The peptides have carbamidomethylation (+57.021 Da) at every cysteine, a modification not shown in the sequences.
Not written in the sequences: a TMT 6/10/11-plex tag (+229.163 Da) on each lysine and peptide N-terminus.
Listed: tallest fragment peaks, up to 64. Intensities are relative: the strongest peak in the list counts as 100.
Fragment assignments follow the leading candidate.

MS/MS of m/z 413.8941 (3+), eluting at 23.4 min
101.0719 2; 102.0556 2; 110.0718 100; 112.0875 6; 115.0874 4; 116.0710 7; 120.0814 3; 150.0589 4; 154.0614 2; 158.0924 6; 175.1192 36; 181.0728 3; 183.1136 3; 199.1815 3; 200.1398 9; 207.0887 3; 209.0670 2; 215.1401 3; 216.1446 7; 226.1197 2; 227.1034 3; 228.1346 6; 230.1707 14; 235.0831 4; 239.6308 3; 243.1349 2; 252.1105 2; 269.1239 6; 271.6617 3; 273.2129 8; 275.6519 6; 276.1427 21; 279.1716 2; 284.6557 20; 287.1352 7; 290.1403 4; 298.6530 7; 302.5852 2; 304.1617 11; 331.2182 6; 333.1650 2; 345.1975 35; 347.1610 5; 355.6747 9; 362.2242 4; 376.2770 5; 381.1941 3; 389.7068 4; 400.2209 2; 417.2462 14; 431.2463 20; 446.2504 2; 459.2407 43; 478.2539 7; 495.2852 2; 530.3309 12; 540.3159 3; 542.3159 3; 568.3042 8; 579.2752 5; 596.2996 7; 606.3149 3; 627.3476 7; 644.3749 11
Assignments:
102.0556 E immonium
110.0718 H immonium
112.0875 R-NH3 immonium
158.0924 y1-NH3
175.1192 y1
200.1398 int NL-CO
215.1401 int IE-CO
228.1346 int NL
230.1707 tag ion
243.1349 int IE
252.1105 int NH
287.1352 y2-NH3
290.1403 b3-NH3++
298.6530 b3++
304.1617 y2
345.1975 b1
347.1610 b4-NH3++
355.6747 b4++
400.2209 y3-NH3
417.2462 y3
431.2463 a2
459.2407 b2
530.3309 y4
568.3042 a3
579.2752 b3-NH3
596.2996 b3
627.3476 y5-NH3
644.3749 y5
Peptide: DNHNLIER (firm, 99%)
Elemental formula: C49[13C]4H87N16[15N]O17
Theoretical neutral mass: 1238.6570 Da
Precursor error: +2.8 ppm
Intensity explained: 70%
Cleavages seen: 7 of 7
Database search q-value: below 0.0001
Residues the ladder does not order: none

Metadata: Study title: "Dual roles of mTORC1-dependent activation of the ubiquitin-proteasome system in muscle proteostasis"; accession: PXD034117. Sample source (organism): Mus musculus. Sample details: material: skeletal muscle. Proteolytic enzyme: trypsin. The measurements were made on Q Exactive HF.